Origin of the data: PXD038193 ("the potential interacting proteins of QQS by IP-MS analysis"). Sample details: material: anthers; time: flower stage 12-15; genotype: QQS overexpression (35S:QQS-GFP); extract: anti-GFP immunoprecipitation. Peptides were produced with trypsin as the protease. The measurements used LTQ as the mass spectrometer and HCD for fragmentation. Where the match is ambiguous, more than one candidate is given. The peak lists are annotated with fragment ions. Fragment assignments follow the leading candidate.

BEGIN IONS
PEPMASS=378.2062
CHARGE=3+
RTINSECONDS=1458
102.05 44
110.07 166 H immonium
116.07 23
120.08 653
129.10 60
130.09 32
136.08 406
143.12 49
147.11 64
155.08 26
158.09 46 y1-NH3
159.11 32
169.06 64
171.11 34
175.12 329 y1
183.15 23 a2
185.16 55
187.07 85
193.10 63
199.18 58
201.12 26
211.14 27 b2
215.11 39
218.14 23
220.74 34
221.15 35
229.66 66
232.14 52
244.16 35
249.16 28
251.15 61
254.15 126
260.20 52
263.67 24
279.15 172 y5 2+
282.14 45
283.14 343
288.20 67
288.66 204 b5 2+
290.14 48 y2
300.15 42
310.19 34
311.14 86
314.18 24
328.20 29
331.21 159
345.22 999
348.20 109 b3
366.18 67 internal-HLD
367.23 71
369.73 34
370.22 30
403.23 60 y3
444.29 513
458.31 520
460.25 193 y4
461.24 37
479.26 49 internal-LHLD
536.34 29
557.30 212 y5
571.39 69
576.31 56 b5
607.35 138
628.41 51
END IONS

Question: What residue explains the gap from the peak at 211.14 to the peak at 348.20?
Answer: Difference 137.06, in line with histidine (H) (residue mass 137.06).

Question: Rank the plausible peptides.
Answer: PLHLDPGLDR [0.90]

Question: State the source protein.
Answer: Histone deacetylase HDT3 (HDT3, Q9LZR5), residues 13 to 22 (shared; other genes: 2).

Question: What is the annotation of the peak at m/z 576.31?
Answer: m/z 576.31: b5, the first 5 residues (PLHLD), charge 1+.

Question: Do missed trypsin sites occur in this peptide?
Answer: Count: 0.

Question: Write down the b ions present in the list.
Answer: b2, b3 and b5.